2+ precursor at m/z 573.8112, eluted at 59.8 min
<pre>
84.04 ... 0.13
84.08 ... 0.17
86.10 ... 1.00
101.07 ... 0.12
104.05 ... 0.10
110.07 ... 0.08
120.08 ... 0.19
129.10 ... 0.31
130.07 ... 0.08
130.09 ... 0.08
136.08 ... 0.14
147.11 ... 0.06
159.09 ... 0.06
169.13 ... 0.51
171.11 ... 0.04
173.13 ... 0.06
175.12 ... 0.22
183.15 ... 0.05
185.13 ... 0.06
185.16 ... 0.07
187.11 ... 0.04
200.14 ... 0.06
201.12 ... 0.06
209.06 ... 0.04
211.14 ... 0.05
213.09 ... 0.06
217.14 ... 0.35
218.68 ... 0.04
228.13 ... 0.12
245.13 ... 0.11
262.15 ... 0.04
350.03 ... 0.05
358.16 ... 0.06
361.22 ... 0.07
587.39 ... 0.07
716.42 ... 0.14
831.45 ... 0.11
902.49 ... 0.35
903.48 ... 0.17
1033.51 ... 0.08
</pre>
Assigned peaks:
imm L/I	86.10
y8	902.49
a2	217.14
y1	175.12
y6	716.42
imm E-H2O	84.04
b2	245.13
y7	831.45
imm M	104.05
y3	361.22
y5	587.39
internal-DEL	358.16
y2	262.15
internal-VS	187.11
Top candidate: LMADELLVSR
ID confidence: very high, 99%
Other candidates: none close
Precursor error: -3.1 ppm; Share of listed intensity explained: 50%; Backbone bonds with an ion: 7 of 9; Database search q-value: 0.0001; Taxon: Nitrospira moscoviensis; Order not fixed by the main ion series: L1-M2

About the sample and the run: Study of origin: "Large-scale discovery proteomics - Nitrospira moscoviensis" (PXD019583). Organism: Nitrospira moscoviensis. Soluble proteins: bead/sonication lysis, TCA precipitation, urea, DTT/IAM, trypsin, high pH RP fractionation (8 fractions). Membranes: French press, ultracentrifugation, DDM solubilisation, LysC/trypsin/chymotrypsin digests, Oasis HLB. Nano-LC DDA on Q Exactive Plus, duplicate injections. Sample conditions: run type: fraction series; strain: M-1; genome: NZ_CP011801.1; material: cells; medium: NOB mineral salts medium with nitrite; setting: membrane bioreactor, steady state; extract: soluble protein fraction, high pH reversed-phase fractionated; fraction: high pH fraction 4. The digest was prepared with trypsin.